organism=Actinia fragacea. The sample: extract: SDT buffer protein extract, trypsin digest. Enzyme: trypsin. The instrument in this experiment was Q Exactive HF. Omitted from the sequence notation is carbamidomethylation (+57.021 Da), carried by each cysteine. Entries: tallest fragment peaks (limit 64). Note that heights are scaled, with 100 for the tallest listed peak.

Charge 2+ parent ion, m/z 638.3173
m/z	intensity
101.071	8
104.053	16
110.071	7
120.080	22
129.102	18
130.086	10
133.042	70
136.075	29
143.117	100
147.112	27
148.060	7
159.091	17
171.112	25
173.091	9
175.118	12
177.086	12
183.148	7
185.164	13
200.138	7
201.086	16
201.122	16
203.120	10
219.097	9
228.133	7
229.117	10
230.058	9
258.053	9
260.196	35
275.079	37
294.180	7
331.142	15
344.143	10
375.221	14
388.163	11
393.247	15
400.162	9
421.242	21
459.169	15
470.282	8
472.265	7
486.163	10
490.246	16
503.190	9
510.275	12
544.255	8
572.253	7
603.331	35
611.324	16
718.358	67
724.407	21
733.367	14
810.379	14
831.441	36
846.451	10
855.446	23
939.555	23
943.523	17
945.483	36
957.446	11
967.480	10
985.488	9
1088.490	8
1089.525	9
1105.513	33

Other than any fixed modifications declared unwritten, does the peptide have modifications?
No, there is none to report.

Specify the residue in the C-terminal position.
K, lysine.

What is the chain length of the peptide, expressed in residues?
Its length is 11 residues.

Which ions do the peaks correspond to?
147.112 [y1 +K], 260.196 [y2 +L], 375.221 [y3 +D], 490.246 [y4 +D], 603.331 [y5 +L], 718.358 [y6 +D], 831.441 [y7 +I], 945.483 [y8 +N], 1105.513 [y9 +C], 171.112 [b2 +GI], 331.142 [b3 +C], 129.102 [y1-H2O], 130.086 [y1-NH3], 1088.490 [y9-NH3], 544.255 [y9-H2O 2+], 143.117 [a2], 200.138 [int NI-CO], 201.122 [int ID-CO], 228.133 [int NI], 229.117 [int ID], 275.079 [int CN], 344.143 [int DLD], 388.163 [int ICN], 459.169 [int DLDD], 503.190 [int CNID], 133.042 [imm C(cam)]

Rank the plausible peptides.
GICNIDLDDLK - confident, 99%